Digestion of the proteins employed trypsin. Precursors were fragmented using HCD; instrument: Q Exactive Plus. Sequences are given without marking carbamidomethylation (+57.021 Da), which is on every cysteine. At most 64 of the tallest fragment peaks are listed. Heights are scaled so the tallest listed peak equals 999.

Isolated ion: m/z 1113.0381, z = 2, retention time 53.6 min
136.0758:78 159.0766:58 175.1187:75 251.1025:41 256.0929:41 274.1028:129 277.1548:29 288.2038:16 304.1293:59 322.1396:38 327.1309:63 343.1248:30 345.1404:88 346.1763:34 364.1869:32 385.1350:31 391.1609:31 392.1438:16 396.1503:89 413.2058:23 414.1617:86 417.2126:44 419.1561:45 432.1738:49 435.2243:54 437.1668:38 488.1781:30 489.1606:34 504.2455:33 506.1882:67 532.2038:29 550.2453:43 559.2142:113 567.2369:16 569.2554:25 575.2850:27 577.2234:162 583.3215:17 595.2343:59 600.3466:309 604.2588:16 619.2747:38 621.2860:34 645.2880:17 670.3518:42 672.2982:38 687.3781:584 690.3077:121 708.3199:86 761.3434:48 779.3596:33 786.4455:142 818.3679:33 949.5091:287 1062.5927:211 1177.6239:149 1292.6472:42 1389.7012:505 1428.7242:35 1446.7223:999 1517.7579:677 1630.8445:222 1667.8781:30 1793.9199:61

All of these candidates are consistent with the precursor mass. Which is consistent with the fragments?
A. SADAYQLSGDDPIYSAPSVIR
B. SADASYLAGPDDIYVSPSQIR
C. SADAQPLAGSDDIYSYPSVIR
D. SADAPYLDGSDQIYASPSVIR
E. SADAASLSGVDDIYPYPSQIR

Answer: B

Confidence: firm, 99%
Ion assignments: Y immonium (136.0758) | b2 (159.0766) | y1 (175.1187) | internal SY (251.1025) | b3-H2O (256.0929) | b3 (274.1028) | internal YL (277.1548) | y2 (288.2038) | internal ASY-H2O (304.1293) | internal ASY (322.1396) | b4-H2O (327.1309) | b4 (345.1404) | internal SYL-H2O (346.1763) | internal SYL (364.1869) | internal GPDD (385.1350) | b5-H2O (414.1617) | b5 (432.1738) | internal ASYL (435.2243) | internal DASY (437.1668) | a6 (567.2369) | b6-H2O (577.2234) | y5-NH3 (583.3215) | b6 (595.2343) | y5 (600.3466) | internal PDDIY (604.2588) | y6-NH3 (670.3518) | y6 (687.3781) | b7-H2O (690.3077) | b7 (708.3199) | b8-H2O (761.3434) | b8 (779.3596) | y7 (786.4455) | b9-H2O (818.3679) | y8 (949.5091) | y9 (1062.5927) | y10 (1177.6239) | y11 (1292.6472) | y12 (1389.7012) | y13-H2O (1428.7242) | y13 (1446.7223) | y14 (1517.7579) | y15 (1630.8445) | y16 (1793.9199)